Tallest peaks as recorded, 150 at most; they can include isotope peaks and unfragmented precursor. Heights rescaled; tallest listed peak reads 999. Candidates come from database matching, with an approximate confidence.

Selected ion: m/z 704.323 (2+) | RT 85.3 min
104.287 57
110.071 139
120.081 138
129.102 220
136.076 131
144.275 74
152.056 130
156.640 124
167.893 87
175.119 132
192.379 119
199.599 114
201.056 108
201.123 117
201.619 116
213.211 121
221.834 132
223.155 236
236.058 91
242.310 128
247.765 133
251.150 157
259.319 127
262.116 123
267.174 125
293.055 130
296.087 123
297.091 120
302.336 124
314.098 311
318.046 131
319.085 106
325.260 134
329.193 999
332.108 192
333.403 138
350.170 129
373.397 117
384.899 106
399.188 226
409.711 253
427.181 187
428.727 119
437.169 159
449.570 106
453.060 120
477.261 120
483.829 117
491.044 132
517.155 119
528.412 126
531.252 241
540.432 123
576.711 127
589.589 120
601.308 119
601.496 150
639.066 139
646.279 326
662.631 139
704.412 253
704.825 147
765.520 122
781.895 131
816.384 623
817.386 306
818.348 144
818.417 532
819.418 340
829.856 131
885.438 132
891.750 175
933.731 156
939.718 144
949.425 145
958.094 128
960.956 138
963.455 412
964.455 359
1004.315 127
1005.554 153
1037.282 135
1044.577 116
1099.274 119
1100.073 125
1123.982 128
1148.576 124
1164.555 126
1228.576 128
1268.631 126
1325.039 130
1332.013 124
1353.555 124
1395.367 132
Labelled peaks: 175.119 [y1+], 329.193 [y3+], 531.252 [y5+], 646.279 [y6+], 816.384 [y8+], 963.455 [y9+], 332.108 [b3+], 314.098 [b3-H2O+], 427.181 [b4-H2O+], 120.081 [Imm-F], 817.386 [y8+ 13C], 964.455 [y9+ 13C]
Proposed peptides: {"EDSLFGLDSDPGR": 0.99}
PTMs: none
Calculated mass: 1406.6314 Da
Intensity explained: 27%
Bonds covered: 7 of 12
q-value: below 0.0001
Species: Chlamydomonas reinhardtii
Neutral mass: 1406.631 Da

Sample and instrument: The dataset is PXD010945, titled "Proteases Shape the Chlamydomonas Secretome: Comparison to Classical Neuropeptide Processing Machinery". The sample under study is from Chlamydomonas reinhardtii. Digest: trypsin. Mass spectrometer used: Orbitrap Fusion.